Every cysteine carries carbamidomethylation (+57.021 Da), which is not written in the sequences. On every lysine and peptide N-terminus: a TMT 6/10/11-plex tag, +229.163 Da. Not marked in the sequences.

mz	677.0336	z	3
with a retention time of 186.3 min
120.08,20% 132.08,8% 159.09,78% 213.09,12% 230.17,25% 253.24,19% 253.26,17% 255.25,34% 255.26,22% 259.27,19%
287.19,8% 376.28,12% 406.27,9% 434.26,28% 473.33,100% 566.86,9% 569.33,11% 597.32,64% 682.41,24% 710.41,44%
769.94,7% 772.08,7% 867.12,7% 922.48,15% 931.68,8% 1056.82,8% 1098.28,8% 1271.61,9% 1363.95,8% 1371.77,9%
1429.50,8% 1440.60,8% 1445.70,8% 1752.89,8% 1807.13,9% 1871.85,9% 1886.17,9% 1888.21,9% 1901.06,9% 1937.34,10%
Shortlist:
1. GFYLPDSFDWVPK (confidence 99%)
Explained intensity: 62%
Species: Mytilus galloprovincialis
Measured neutral mass: 2028.079 Da
Marked peaks: 376.28 is y1, 473.33 is y2, 287.19 is b1, 434.26 is b2, 597.32 is b3, 710.41 is b4, 922.48 is b6, 1271.61 is b9, 406.27 is a2, 569.33 is a3, 682.41 is a4, 213.09 is internal PD, 120.08 is F immonium, 159.09 is W immonium, 230.17 is cleaved tag

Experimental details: Sample origin: Mytilus galloprovincialis. Sample details: material: oocytes; multiplexed conditions: seawater control, DMSO 1.5 M, ethylene glycol 1.5 M, each cryoprotectant with flash freezing or monitored slow freezing; fraction: 7. The proteins were cleaved with trypsin. MS instrument: LTQ Orbitrap Elite.